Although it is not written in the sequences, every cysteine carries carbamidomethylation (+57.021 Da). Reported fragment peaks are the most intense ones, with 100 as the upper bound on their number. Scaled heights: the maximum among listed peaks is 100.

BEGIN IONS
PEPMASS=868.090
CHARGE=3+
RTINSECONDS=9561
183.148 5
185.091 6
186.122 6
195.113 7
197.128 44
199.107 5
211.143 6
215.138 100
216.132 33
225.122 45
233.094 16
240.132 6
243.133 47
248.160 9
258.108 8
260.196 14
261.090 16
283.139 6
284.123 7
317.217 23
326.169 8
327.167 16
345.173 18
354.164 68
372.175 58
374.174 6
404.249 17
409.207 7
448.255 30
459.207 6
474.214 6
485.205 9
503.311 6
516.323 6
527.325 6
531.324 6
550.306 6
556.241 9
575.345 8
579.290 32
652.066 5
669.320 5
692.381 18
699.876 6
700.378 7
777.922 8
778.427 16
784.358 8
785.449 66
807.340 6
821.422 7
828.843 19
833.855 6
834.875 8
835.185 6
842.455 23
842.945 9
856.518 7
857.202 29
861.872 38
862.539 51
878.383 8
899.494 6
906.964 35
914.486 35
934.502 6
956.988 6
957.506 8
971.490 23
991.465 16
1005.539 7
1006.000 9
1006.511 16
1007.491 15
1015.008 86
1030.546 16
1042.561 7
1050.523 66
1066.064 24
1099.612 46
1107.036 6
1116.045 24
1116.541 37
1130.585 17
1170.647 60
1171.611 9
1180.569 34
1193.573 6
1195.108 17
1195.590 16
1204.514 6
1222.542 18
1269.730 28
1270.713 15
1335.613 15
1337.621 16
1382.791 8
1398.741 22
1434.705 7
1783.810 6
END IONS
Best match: EIEMASEEERPPAQALEIMMGLK
Chance of being right: 0.99
Modified residues: none | Theoretical neutral mass: 2601.2488 Da | Bond coverage: 17 of 22 | Neutral mass: 2601.248 Da | Residues the ladder does not order: E1-I2, P11-Q14, L22-K23
Interpreted peaks: 195.113: int(PP), 215.138: a2, 225.122: b2-H2O, 233.094: int(EM-CO), 243.133: b2, 260.196: y2, 261.090: int(EM), 317.217: y3, 354.164: b3-H2O, 372.175: b3, 374.174: int(IEM), 448.255: y4, 485.205: b4-H2O, 556.241: b5-H2O, 579.290: y5, 692.381: y6, 699.876: y13 2+, 700.378: y13 2+ isotope, 777.922: y14 2+, 821.422: y7, 834.875: b15 2+, 842.455: y15 2+, 906.964: y16 2+, 934.502: y8, 971.490: y17 2+, 1005.539: y9, 1006.000: y18-H2O 2+, 1015.008: y18 2+, 1050.523: y19 2+, 1107.036: y20-H2O 2+, 1116.045: y20 2+, 1116.541: y20 2+ isotope, 1180.569: y21 2+, 1204.514: b10, 1398.741: y13

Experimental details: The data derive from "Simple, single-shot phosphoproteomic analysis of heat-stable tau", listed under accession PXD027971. Organisms in this study: Macaca mulatta and Rattus norvegicus. Sample conditions: material: dorsolateral prefrontal cortex; time: 28.6 years of age; age group: aged; extract: heat-stable fraction, total lysate (unenriched). enzyme=trypsin. The mass spectrometer used for acquisition was Q Exactive.